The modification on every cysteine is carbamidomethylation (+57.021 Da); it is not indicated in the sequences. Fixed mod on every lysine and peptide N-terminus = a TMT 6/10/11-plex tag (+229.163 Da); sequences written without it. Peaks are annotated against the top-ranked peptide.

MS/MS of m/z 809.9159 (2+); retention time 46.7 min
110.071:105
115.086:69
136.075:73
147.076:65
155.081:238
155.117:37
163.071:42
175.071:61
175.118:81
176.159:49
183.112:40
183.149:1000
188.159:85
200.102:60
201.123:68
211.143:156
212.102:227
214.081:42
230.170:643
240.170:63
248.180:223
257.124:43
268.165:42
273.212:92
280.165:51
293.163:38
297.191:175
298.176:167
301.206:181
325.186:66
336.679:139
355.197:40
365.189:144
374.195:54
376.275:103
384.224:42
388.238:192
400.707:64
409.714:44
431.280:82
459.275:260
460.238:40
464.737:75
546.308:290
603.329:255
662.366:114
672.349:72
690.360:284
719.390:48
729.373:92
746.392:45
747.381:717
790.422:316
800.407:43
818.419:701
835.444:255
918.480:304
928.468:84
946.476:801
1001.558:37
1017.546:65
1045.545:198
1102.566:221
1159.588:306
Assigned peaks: y2 +SG = 163.071; y5 +PIS = 460.238; b1 +A = 301.206; b2 +S = 388.238; b3 +A = 459.275; b4 +S = 546.308; b5 +G = 603.329; b6 +S = 690.360; b7 +G = 747.381; b8 +A = 818.419; b9 +Q = 946.476; b10 +V = 1045.545; b11 +G = 1102.566; b12 +G = 1159.588; b6-H2O = 672.349; b7-H2O = 729.373; b8-H2O = 800.407; b9-H2O = 928.468; a1 = 273.212; a3 = 431.280; a6 = 662.366; a7 = 719.390; a8 = 790.422; a9 = 918.480; a10 = 1017.546; internal SS-CO = 147.076; internal GP = 155.081; internal SS = 175.071; internal IS-H2O = 183.112; internal PI-CO = 183.149; internal AQ = 200.102; internal IS = 201.123; internal PI = 211.143; internal GGP = 212.102; internal GAQ = 257.124; internal GPI = 268.165; internal PIS-H2O = 280.165; internal PIS = 298.176; internal GGPI = 325.186; internal GPIS = 355.197; cleaved tag = 230.170
Best candidate: ASASGSGAQVGGPISSG, secure, 99%
Modifications: only the fixed ones
Calculated monoisotopic mass: 1617.8161 Da
Matched intensity: 81%
Backbone bonds with an ion: 13 of 16
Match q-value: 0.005
From protein: Prelamin-A/C (LMNA, P02545)
Protein's organism: Homo sapiens
Neutral mass: 1617.817 Da
Cleavage: one end was not made by the enzyme

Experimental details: Sample: Homo sapiens. Sample details: strain: KKU-213; material: biliary tract cancer cells; extract: IMAC phosphopeptide enrichment. Enzymatic digestion was performed using trypsin. Spectrometer: Q Exactive.